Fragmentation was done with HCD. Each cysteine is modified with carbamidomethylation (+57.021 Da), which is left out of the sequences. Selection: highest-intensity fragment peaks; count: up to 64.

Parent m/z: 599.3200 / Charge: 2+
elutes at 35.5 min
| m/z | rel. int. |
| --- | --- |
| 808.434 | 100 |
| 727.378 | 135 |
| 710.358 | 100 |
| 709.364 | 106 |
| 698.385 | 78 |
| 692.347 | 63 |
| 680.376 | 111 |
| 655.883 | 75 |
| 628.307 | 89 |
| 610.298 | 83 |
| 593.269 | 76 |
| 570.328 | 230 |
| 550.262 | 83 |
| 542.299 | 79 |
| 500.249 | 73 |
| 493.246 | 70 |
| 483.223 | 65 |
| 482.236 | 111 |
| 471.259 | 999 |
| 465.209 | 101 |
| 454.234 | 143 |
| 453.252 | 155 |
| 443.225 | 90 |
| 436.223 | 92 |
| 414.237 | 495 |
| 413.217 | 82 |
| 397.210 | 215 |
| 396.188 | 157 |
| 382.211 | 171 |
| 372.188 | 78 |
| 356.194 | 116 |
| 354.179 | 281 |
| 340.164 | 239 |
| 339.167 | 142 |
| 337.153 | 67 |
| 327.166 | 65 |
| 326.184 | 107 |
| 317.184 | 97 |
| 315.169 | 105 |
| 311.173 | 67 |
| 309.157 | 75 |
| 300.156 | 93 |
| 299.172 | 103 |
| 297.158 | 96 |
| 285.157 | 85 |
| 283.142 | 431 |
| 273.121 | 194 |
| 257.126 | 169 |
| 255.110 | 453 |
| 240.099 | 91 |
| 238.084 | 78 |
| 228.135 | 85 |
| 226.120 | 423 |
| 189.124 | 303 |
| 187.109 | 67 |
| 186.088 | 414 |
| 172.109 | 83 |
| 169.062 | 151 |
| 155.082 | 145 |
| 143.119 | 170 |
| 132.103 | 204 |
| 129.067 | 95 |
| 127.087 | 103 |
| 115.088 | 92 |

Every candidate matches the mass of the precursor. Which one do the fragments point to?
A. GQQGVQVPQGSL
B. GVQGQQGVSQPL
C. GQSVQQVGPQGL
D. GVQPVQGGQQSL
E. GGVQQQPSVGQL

Final answer: C, GQSVQQVGPQGL. Totals of matched b and y ions: 2 for A, 2 for B, 13 for C, 3 for D and 2 for E.

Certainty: very high, 99%
Fragment matches: y5 = 471.26, y4 = 414.24, b3-H2O = 255.11, GPQ internal = 283.14, PQ internal = 226.12, b2 = 186.09, y2 = 189.12, b4-H2O = 354.18, GPQG internal = 340.16, y6 = 570.33, y4-NH3 = 397.21, y1 = 132.10, b3 = 273.12, QVGP internal = 382.21, QQ internal = 257.13, b2-NH3 = 169.06, GP internal = 155.08, y5-NH3 = 454.23, b7 = 727.38, VQQ internal = 356.19, b5-H2O = 482.24, b7-H2O = 709.36, QSV internal = 315.17, GP-CO internal = 127.09, y3-H2O = 299.17, b7-NH3 = 710.36, y3 = 317.18, QSV-H2O internal = 297.16, y3-NH3 = 300.16, QSVQ internal = 443.23, b6 = 628.31, QVG internal = 285.16, VQ internal = 228.14, b6-H2O = 610.30, QQVG internal = 413.22, b4 = 372.19, y7 = 698.39, b5 = 500.25, SV internal = 187.11, b5-NH3 = 483.22